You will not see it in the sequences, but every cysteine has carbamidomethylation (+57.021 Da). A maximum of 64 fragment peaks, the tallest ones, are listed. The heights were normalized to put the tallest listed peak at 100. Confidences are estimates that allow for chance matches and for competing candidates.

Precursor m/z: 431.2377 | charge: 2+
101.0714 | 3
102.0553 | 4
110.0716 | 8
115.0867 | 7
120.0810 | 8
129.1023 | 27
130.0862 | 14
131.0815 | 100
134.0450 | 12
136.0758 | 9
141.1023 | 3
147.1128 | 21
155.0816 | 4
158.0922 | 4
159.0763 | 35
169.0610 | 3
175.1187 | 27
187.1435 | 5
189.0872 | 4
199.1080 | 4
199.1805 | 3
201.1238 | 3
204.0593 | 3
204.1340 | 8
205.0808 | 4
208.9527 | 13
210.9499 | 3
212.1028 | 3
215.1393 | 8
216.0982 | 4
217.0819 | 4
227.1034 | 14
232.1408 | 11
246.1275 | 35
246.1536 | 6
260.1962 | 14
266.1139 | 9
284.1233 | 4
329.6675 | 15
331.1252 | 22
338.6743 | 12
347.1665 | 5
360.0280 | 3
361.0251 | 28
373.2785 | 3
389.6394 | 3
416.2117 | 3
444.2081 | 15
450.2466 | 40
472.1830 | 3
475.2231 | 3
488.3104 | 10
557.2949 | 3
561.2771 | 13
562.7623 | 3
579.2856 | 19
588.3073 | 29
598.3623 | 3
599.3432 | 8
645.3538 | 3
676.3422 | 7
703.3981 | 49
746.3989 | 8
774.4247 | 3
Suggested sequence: SASQDLIK 0.99
PTMs: none | Molecular formula: C36H64N10O14 | Calculated monoisotopic mass: 860.4603 Da | Precursor error: +0.6 ppm | Matched intensity: 43% | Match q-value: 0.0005 | Taxon: Mus musculus | Neutral mass: 860.461 Da | Residues whose order the peaks leave open: S3-Q4
Ions assigned:
- 101.0714: Imm-Q
- 129.1023: y1-H2O
- 130.0862: y1-NH3
- 131.0815: a2
- 147.1128: y1
- 159.0763: b2
- 260.1962: y2
- 331.1252: internal SQD
- 373.2785: y3
- 444.2081: internal SQDL
- 488.3104: y4
- 598.3623: y5-H2O
- 599.3432: y5-NH3
- 703.3981: y6
- 774.4247: y7
Apparently also in the isolation window: EGPEGFAR (2+, m/z 431.71): y1 175.1187, y2 246.1536, b3 284.1233, y4 450.2466, y5 579.2856, y6 676.3422

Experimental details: This one is from Mus musculus. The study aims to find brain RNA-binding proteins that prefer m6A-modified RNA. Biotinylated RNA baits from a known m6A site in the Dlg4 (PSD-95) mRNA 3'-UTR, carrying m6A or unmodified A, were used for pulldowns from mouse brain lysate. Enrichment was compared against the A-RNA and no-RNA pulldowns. Experimental condition: material: brain lysate; extract: RNA pulldown eluate (biotin elution). Digestion was done with trypsin. The spectra were recorded on Q Exactive HF.